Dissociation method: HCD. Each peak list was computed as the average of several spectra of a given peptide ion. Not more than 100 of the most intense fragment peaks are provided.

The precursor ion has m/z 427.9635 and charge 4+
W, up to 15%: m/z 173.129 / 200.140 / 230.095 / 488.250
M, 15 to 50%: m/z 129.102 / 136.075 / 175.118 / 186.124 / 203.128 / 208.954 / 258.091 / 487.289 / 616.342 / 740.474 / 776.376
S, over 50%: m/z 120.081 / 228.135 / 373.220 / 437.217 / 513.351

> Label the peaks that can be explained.
y1 at 175.118 | y3 at 373.220 | y4 at 488.250 | y5 at 616.342 | y6 at 776.376 | y7 2+ at 437.217 | b5 at 487.289 | internal-PC(cam)-CO at 230.095 | internal-PC(cam) at 258.091 | immonium F at 120.081

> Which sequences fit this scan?
KSIGTFSDPC(cam)KDPTR (prob. 99%)

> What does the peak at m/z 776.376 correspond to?
The ion y6 gives the peak at m/z 776.376; it corresponds to the last 6 residues (CKDPTR), charge 1+.

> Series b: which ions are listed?
b5.

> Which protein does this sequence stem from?
Corneodesmosin (CDSN, Q15517), residues 33 to 47.